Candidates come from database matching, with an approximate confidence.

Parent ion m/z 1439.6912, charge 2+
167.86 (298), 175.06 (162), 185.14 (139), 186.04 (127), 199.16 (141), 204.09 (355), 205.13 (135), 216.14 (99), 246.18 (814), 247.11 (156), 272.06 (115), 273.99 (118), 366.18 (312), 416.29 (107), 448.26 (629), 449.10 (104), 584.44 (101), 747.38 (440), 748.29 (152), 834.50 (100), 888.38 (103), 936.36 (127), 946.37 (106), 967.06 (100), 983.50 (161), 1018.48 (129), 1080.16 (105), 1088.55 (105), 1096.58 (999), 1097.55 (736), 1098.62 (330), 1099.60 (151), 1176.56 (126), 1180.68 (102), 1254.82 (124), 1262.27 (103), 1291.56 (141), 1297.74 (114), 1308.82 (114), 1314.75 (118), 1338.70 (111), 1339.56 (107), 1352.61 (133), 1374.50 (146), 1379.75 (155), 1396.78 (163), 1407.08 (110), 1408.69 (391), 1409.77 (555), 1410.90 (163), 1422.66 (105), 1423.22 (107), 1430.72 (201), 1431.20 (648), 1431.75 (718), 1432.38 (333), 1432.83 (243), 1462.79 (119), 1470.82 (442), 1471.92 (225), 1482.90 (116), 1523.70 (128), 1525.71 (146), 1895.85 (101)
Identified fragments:
175.06  y1
246.18  y2
448.26  y4
747.38  y7
1408.69  y13
1523.70  y14
1895.85  y17
983.50  b10
1470.82  b14
1352.61  b26 2+
1088.55  y10-NH3
1338.70  b13-NH3
584.44  a6
1430.72  precursor-H2O 2+
449.10  y4 isotope
748.29  y7 isotope
1339.56  b13-NH3 isotope
1471.92  b14 isotope
Likeliest peptide: NALLSLAKGDRSEDFGVNEDLADSDAR [0.90]
Chemical formula: C119H192N36O47 | Calculated monoisotopic mass: 2877.3741 Da | Bonds covered: 7 of 26 | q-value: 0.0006 | Source protein: Annexin A1 (ANXA1, P04083) | Measured neutral mass: 2877.368 Da

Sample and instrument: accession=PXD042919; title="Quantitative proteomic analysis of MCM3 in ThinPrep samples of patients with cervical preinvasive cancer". The sample under study is from Homo sapiens. Pilot clinical proteomics study testing whether proteins measured in residual ThinPrep cervical cytology samples (notably MCM3 and EVPL) can discriminate women with no lesion (NILM), ASC-US and low-grade lesion or worse (≥LSIL). These runs are the label-free DDA shotgun analyses of individual patient ThinPrep samples, measured in monthly batches on two Orbitrap instruments; targeted PRM was used for quantification. The proteins were cleaved with trypsin. Fragment masses are of low resolution, good to about 0.5 m/z.